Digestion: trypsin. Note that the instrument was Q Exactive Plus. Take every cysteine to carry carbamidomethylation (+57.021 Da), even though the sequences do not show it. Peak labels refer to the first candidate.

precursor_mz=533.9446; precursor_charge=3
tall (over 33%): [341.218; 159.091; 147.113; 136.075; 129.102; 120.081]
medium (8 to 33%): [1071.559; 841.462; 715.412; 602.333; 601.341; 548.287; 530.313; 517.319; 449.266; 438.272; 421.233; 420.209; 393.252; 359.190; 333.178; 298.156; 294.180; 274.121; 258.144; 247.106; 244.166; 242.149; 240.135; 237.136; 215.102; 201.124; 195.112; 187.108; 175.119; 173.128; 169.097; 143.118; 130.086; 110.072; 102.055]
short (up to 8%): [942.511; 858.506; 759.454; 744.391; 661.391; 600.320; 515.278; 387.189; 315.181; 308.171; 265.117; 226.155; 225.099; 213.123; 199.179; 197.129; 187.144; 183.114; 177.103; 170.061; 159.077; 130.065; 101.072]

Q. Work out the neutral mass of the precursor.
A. Neutral mass = 3 × (m/z − 1.00728) = 1598.812 Da.

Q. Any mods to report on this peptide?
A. Yep: methylation on E8.

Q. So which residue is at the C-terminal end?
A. Lysine, written K.

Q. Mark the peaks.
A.
- 147.11: y1 +K
- 294.18: y2 +F
- 393.25: y3 +V
- 197.13: y3(2+)
- 530.31: y4 +H
- 601.34: y5 +A
- 744.39: y6 +E[Methyl]
- 841.46: y7 +P
- 421.23: y7(2+)
- 942.51: y8 +T
- 1071.56: y9 +E
- 600.32: y10(2+) +K
- 215.10: b2 +VD
- 129.10: y1-H2O
- 130.09: y1-NH3
- 187.11: a2
- 308.17: AHV internal
- 548.29: PE[Methyl]AHV internal
- 102.06: Imm-E
- 110.07: Imm-H
- 120.08: Imm-F
- 159.09: Imm-W

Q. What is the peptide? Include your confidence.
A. VDWKETPE[Methyl]AHVFK (prob. 90%)

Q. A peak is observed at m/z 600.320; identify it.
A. That's y10(2+) at m/z 600.320, in other words the last 10 residues (KETPEAHVFK), charge 2+.

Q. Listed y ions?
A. y1, y2, y3, y4, y5, y6, y7, y8, y9 and y10.

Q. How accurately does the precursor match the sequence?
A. Calculation gives m/z 533.9437, hence an error of +1.7 ppm.